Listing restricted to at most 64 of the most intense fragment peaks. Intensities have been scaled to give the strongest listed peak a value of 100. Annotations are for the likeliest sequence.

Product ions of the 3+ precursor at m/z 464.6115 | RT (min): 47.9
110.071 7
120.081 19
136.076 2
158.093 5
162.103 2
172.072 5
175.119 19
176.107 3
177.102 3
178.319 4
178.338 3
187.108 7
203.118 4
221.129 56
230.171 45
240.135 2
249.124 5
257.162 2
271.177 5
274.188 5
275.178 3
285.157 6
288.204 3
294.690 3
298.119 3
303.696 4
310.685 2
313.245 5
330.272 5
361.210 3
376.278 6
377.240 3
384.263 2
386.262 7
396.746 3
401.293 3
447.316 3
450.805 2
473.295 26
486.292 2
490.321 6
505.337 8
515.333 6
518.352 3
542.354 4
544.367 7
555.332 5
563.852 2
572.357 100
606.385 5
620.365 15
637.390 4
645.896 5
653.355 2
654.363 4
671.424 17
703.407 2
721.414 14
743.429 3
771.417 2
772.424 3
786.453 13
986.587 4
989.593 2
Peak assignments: y5 (572.357), a2 (221.129), tag ion (230.171), internal K[+229.1629]D (473.295), y1 (175.119), F immonium (120.081), y6 (671.424), internal FK[+229.1629]D (620.365), b4 (721.414), y7 (786.453), internal FK[+229.1629] (505.337), internal GNL (285.157), y4 (515.333), b3 (606.385), internal GN (172.072), y1-NH3 (158.093), y2-NH3 (271.177), y9++ (645.896), y5-NH3 (555.332), b2 (249.124), b3++ (303.696), y9-NH3++ (637.390), y3 (401.293), y2 (288.204), b4++ (361.210), b3-H2O++ (294.690), b4-H2O (703.407), y3-NH3 (384.263), y8-NH3++ (563.852)
Proposed sequence: TFK[+229.1629]DVGNLLR
Confidence: very high
Modifications: a TMT 6/10/11-plex tag on K3 | Precursor mass error: -0.6 ppm | Source protein: Structural maintenance of chromosomes protein 4 (SMC4, Q9NTJ3) | Position in protein: 205-214 | Taxon: Homo sapiens | Observed mass: 1390.813 Da | Order not fixed by the main ion series: none

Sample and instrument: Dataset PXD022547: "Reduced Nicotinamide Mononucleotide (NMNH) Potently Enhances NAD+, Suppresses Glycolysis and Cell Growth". In terms of species, the sample is from Homo sapiens. Sample conditions: material: cultured cells. Protein digestion was performed with trypsin. Recorded with HCD fragmentation (instrument: Orbitrap Fusion Lumos).